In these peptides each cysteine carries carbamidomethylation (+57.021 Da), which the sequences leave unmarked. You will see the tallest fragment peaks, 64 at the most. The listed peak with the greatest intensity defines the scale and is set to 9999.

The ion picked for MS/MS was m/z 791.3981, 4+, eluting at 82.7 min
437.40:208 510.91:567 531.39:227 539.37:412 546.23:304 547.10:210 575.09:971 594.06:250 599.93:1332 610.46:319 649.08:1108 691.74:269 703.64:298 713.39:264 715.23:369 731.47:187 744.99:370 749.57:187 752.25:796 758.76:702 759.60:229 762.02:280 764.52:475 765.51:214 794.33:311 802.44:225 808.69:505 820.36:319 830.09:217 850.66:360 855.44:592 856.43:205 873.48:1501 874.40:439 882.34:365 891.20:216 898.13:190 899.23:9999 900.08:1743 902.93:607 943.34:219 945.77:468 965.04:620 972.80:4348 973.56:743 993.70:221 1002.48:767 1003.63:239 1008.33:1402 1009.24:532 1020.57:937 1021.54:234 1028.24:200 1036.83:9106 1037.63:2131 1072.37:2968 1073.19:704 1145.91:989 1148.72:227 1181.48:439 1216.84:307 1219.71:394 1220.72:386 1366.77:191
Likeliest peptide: SALGECLAAFAGAFPIAFLETHLDKHNVY [0.99]
Modified residues: only the fixed ones
Formula: C146H216N36O41S
Theoretical neutral mass: 3161.5644 Da
Intensity explained: 67%
Backbone bonds with an ion: 9 of 28
Precursor neutral mass: 3161.563 Da
Peptide ends: one end was not made by the enzyme
Annotation: 850.66 is y14++; 899.23 is y15++; 599.93 is y15+++; 972.80 is y16++; 649.08 is y16+++; 1008.33 is y17++; 1036.83 is y18++; 1072.37 is y19++; 1145.91 is y20++; 1216.84 is y22++; 731.47 is b7; 802.44 is b8; 873.48 is b9; 1020.57 is b10; 1148.72 is b12; 575.09 is b12++; 1219.71 is b13; 1366.77 is b14; 713.39 is b7-H2O; 855.44 is b9-H2O; 856.43 is b9-H2O 13C; 874.40 is b9 13C; 1021.54 is b10 13C

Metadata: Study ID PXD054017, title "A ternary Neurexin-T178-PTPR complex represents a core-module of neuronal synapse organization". Species in the dataset: Mus musculus and Rattus norvegicus. Sample conditions: material: brain membrane fraction; treatment: affinity purification with anti-GBRG2; method: Orbitrap Elite, CID top10. Digestion of the proteins employed trypsin. Fragment m/z values are accurate only to about 0.5.